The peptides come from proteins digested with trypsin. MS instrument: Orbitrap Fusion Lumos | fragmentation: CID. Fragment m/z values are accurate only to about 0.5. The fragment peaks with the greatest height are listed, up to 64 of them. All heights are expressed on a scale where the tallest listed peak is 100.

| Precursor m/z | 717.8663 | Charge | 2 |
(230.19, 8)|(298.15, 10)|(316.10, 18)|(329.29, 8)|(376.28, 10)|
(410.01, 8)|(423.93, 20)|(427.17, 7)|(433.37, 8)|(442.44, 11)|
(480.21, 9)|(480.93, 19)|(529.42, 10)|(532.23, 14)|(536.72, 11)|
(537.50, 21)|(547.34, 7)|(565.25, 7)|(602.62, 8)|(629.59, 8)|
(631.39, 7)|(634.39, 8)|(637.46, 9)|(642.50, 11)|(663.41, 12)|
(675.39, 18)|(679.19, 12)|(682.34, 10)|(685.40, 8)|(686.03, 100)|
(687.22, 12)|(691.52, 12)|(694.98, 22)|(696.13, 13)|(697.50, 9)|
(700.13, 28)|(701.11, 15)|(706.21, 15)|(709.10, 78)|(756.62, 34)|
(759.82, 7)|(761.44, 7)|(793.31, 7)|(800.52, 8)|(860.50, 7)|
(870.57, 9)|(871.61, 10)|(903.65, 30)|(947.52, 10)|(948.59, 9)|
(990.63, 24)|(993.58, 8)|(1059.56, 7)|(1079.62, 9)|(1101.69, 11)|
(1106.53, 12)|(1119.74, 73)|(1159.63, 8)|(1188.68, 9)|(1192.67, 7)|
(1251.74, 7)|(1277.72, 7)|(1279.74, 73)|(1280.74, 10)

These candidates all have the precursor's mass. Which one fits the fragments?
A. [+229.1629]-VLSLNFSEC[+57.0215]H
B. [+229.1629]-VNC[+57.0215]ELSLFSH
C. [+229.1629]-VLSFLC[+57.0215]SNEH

[+229.1629]-VLSLNFSEC[+57.0215]H, choice A. The b and y ions that match come to 15 for A, 4 for B and 6 for C.

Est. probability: 0.99
Explained peaks: y2 = 316.10, y4 = 532.23, y5 = 679.19, y6 = 793.31, y8 = 993.58, y9 = 1106.53, b1 = 329.29, b2 = 442.44, b3 = 529.42, b4 = 642.50, b5 = 756.62, b6 = 903.65, b7 = 990.63, b8 = 1119.74, b9 = 1279.74, y2-H2O = 298.15, y3-H2O = 427.17, b8-H2O = 1101.69, a9 = 1251.74, p-H2O++ = 709.10, b9 isotope = 1280.74